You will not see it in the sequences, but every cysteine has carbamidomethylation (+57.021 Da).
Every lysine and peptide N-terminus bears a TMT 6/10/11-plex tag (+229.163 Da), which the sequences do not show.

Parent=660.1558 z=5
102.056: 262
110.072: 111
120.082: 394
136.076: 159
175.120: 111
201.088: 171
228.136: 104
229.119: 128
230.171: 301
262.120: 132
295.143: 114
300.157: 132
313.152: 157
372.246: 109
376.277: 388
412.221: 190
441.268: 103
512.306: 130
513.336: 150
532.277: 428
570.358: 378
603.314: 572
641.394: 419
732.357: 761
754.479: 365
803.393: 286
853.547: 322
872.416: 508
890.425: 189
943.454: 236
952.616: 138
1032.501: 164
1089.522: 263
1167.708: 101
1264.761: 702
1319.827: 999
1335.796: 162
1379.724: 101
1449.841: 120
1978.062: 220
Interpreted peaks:
| m/z | ion |
|---|---|
| 102.056 | imm(E) |
| 110.072 | imm(H) |
| 120.082 | imm(F) |
| 201.088 | internal AE |
| 228.136 | internal QV |
| 229.119 | internal VE |
| 230.171 | whole tag |
| 262.120 | internal NF |
| 295.143 | internal PSQ-H2O |
| 300.157 | internal VEA |
| 313.152 | internal PSQ |
| 372.246 | b2+ |
| 376.277 | y1+ |
| 412.221 | internal PSQV |
| 513.336 | y2+ |
| 532.277 | b3+ |
| 570.358 | y3+ |
| 603.314 | b4+ |
| 641.394 | y4+ |
| 732.357 | b5+ |
| 754.479 | y5+ |
| 803.393 | b6+ |
| 853.547 | y6+ |
| 872.416 | b7-H2O+ |
| 890.425 | b7+ |
| 943.454 | b8-H2O+ |
| 952.616 | y7+ |
| 1032.501 | b9+ |
| 1089.522 | b10+ |
| 1167.708 | y9+ |
| 1264.761 | y10+ |
| 1335.796 | y11+ |
| 1449.841 | y12+ |
Candidate: AACAEASAAGVVEAVNFNAPSQVVIAGHK, 99%
Modified residues: only the fixed ones | Precursor mass error: +1.1 ppm | Share of listed intensity explained: 83% | Bonds covered: 19 of 28 | Protein's organism: Cupriavidus necator | Neutral mass: 3295.743 Da | Order not shown by the fragments: A1-A2, V11-F17, S21-Q22

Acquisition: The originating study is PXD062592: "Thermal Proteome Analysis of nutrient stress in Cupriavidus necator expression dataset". The sample was prepared from Cupriavidus necator H16. The sample: strain: H16; material: cells. Enzymatic digestion was performed using trypsin. These spectra were measured on Q Exactive. Processing: isotope clusters collapsed and converted to charge 1; other peaks left as measured.